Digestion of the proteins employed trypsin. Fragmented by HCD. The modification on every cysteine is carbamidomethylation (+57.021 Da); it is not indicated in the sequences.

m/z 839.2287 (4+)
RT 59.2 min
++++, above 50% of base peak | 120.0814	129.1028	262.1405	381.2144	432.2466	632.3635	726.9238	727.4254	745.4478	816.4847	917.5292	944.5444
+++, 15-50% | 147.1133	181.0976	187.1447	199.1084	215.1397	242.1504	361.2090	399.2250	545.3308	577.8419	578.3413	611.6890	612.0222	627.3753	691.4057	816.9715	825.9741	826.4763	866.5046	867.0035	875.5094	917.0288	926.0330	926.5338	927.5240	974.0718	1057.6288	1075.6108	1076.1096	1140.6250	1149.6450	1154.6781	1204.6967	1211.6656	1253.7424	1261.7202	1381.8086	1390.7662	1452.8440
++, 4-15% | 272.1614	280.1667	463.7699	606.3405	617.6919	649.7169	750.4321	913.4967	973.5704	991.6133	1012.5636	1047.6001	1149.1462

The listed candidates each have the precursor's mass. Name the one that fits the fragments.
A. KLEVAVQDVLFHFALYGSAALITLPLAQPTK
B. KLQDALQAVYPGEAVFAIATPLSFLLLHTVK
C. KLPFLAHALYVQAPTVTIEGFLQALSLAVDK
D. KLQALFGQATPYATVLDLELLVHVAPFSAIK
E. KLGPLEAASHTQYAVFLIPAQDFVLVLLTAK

Answer: C, KLPFLAHALYVQAPTVTIEGFLQALSLAVDK. Counting the matched b and y ions gives 1 for A, 4 for B, 28 for C, 3 for D and 2 for E.

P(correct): 99%
Peak assignments:
  147.1133 y1+
  262.1405 y2+
  361.2090 y3+
  432.2466 y4+
  545.3308 y5+
  632.3635 y6+
  745.4478 y7+
  816.4847 y8+
  944.5444 y9+
  1057.6288 y10+
  1204.6967 y11+
  1261.7202 y12+
  1390.7662 y13+
  991.6133 b9+
  1154.6781 b10+
  577.8419 b10++
  1253.7424 b11+
  627.3753 b11++
  1381.8086 b12+
  691.4057 b12++
  1452.8440 b13+
  726.9238 b13++
  825.9741 b15++
  875.5094 b16++
  926.0330 b17++
  617.6919 b17+++
  1075.6108 b20++
  1149.1462 b21++
  129.1028 y1-H2O+
  926.5338 y9-H2O+
  927.5240 y9-NH3+
  463.7699 y9-H2O++
  816.9715 b15-H2O++
  866.5046 b16-H2O++
  867.0035 b16-NH3++
  917.0288 b17-H2O++
  973.5704 b18-H2O++
  1140.6250 b21-NH3++
  181.0976 int(PT-H2O)
  187.1447 int(TI-CO)
  199.1084 int(PT)
  215.1397 int(TI)
  242.1504 int(LQ)
  272.1614 int(ALS)
  399.2250 int(PTVT)
  120.0814 imm(F)
  578.3413 b10++ iso1
  727.4254 b13++ iso1
  826.4763 b15++ iso1
  917.5292 b17-H2O++ iso1
  974.0718 b18-H2O++ iso1
  1076.1096 b20++ iso1
  1149.6450 b21++ iso1